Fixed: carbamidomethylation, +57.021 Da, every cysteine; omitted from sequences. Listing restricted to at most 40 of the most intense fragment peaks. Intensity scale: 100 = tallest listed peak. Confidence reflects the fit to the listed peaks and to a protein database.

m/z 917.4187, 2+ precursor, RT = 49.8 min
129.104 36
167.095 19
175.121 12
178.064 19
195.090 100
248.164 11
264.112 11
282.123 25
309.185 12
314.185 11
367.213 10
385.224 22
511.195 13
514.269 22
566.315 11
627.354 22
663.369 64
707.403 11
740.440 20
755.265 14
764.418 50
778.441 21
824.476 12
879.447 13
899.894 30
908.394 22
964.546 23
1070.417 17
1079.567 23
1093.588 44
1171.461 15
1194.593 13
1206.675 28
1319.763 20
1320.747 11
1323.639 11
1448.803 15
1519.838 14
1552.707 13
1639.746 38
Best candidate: GHSNDEDSLDTPPFFR (0.99)
Calculated mass: 1832.7966 Da
Precursor mass error: +14.3 ppm
Backbone bonds with an ion: 10 of 15
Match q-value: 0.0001
Order not fixed by the main ion series: G1-H2, N4-D5, S8-L9, P13-F15
Annotation:
167.095 → a2
175.121 → y1
195.090 → b2
264.112 → b3-H2O
282.123 → b3
511.195 → b5
566.315 → y4
663.369 → y5
755.265 → b7
764.418 → y6
879.447 → y7
1070.417 → b10
1079.567 → y9
1171.461 → b11
1194.593 → y10
1323.639 → y11
1552.707 → y13
1639.746 → y14
Probably mixed in: ANKAELIESVATSTGLTK, 2+, precursor 917.01. Ions: y2 248.164, b3 314.185, b4 385.224, b5 514.269, b6 627.354, y7 707.403, b7 740.440, y8 778.441, y10 964.546, y11 1093.588, y12 1206.675, y13 1319.763, y14 1448.803, y15 1519.838

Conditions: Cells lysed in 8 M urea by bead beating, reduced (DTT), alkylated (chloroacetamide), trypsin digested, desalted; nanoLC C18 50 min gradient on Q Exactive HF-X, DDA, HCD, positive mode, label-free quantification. The sample: material: bacterial cells; medium: meat simulation medium; time: exponential growth phase. Digestion: trypsin. Data were collected with HCD fragmentation on Q Exactive HF-X.